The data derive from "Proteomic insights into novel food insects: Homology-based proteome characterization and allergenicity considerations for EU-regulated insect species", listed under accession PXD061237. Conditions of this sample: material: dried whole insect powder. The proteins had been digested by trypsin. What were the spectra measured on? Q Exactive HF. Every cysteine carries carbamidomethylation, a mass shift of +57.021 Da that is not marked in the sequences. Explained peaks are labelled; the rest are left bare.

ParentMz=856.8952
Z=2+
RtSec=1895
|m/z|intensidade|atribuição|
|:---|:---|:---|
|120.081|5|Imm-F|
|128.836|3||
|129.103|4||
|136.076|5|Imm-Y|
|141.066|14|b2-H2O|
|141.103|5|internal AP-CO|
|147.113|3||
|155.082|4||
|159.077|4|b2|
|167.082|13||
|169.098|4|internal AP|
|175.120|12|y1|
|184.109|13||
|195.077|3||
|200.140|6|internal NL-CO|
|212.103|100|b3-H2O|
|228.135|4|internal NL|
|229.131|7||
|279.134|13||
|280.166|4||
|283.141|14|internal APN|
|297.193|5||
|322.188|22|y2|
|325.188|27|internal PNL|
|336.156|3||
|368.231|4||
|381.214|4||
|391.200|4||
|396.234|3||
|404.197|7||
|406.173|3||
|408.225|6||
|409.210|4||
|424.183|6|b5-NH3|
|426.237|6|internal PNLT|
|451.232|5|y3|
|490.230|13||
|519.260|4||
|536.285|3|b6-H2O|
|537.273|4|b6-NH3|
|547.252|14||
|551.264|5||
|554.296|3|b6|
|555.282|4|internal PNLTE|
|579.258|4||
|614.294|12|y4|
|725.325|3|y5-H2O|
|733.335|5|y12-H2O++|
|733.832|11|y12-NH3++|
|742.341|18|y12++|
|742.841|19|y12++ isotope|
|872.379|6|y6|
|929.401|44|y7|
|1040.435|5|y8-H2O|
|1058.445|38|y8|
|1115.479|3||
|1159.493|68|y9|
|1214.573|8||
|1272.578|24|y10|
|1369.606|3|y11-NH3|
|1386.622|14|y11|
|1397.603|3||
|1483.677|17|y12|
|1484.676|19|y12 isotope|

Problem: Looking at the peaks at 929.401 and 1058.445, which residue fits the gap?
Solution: The residue matching the gap of 129.044 is glutamate (E), residue mass 129.043.

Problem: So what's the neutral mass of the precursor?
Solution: It comes to 1711.776 Da, via (m/z − 1.00728) × 2.

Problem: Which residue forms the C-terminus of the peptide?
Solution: Arginine (R).

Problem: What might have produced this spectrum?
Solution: GTAPNLTEGEEYEFR
Conf.: 99%

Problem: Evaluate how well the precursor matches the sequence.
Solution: A theoretical m/z of 856.8917 puts the error at +4.0 ppm.